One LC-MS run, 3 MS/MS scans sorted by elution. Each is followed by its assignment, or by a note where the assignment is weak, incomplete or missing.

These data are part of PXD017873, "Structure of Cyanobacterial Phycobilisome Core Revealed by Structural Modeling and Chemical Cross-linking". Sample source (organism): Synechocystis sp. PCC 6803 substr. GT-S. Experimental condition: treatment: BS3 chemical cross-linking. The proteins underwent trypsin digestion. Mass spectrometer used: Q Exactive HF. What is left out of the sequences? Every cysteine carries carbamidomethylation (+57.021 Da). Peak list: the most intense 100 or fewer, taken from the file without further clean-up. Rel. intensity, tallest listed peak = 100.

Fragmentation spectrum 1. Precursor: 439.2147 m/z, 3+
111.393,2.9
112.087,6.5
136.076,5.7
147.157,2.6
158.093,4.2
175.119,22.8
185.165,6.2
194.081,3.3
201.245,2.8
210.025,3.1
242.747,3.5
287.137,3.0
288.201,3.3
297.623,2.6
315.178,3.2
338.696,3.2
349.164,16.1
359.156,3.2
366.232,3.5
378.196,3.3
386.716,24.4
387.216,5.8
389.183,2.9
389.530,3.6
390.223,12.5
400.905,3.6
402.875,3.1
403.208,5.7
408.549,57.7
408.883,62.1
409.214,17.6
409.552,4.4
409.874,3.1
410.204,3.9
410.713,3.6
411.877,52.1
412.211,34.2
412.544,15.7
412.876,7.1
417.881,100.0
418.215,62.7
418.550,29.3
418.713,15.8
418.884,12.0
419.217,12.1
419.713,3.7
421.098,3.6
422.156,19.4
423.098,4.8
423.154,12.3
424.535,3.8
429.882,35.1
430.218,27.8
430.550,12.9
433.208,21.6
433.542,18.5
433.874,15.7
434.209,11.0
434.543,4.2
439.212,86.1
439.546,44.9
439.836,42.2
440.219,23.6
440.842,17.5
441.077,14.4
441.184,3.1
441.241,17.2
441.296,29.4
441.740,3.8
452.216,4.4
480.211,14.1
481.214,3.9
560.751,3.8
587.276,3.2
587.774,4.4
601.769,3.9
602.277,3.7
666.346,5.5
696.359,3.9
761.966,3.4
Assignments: -
Candidate sequences: unassigned

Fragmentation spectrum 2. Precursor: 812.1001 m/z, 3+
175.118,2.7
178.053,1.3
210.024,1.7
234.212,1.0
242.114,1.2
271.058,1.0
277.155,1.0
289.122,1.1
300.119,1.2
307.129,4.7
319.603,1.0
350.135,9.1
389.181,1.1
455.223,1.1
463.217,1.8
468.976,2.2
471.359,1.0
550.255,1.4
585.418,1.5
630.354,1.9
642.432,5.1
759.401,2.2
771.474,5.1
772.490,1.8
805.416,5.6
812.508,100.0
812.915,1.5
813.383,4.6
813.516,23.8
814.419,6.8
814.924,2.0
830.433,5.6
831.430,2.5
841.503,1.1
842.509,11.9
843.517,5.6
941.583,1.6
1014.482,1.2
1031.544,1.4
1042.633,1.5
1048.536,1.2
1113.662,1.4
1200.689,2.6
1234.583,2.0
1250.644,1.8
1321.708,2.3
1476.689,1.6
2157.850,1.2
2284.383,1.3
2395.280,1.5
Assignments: -
Candidate sequences: unknown

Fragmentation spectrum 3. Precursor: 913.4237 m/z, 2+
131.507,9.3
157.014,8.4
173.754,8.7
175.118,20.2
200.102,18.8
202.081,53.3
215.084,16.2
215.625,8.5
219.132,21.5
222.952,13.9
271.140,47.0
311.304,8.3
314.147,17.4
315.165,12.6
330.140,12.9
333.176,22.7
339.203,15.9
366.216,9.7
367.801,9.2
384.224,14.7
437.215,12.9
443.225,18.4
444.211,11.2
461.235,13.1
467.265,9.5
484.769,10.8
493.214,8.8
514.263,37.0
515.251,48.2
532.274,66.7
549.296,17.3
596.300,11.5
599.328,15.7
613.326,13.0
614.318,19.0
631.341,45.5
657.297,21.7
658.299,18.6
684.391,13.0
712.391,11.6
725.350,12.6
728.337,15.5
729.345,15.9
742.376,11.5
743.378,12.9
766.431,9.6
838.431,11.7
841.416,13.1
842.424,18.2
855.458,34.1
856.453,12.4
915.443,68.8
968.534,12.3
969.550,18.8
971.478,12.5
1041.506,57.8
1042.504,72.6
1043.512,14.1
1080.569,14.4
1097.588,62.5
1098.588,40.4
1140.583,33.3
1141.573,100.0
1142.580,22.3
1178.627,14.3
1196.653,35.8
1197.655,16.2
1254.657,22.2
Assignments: -
Candidate sequences: unknown
Some peaks fit a peptide that may have been co-isolated: QAAITQELLEVVAGANSL [z=2] - b2 200.10, y2 219.13, b3 271.14, y3 333.18, b4 384.22, y5 461.24, y6 532.27, b6 613.33, y7 631.34, b7 742.38, b8 855.46, b9 968.53, b10 1097.59, b11 1196.65